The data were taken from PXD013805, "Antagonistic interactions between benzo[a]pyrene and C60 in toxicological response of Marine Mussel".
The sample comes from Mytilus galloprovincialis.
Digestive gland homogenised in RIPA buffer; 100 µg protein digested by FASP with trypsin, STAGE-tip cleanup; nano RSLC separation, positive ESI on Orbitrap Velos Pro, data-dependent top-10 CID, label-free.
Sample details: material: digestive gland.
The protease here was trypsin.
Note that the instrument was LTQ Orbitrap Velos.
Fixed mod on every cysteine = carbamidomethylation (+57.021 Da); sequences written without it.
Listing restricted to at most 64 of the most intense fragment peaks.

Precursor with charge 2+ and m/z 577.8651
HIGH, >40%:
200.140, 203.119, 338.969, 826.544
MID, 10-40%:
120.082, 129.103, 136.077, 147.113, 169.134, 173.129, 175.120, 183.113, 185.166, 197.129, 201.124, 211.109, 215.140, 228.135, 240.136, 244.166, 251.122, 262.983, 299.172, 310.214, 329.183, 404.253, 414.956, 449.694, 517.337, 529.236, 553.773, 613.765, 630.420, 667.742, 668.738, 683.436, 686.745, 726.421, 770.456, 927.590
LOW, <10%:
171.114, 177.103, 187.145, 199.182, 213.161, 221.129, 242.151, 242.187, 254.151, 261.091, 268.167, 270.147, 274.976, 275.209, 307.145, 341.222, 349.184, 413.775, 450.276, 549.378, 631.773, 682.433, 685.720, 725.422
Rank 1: NLTPVLISAVK (prob. 99%)
Precursor error: +7.4 ppm
Organism: Mytilus galloprovincialis
Residues whose order the peaks leave open: N1-L2, P4-V5, S8-V10
Peak identities: {"y1-18": 129.103, "y1": 147.113, "a2": 200.140, "b2-17": 211.109, "b2": 228.135, "PVL internal": 310.214, "b3": 329.183, "y4": 404.253, "y8^2": 413.775, "y5": 517.337, "y6": 630.420, "y8": 826.544, "y9": 927.590}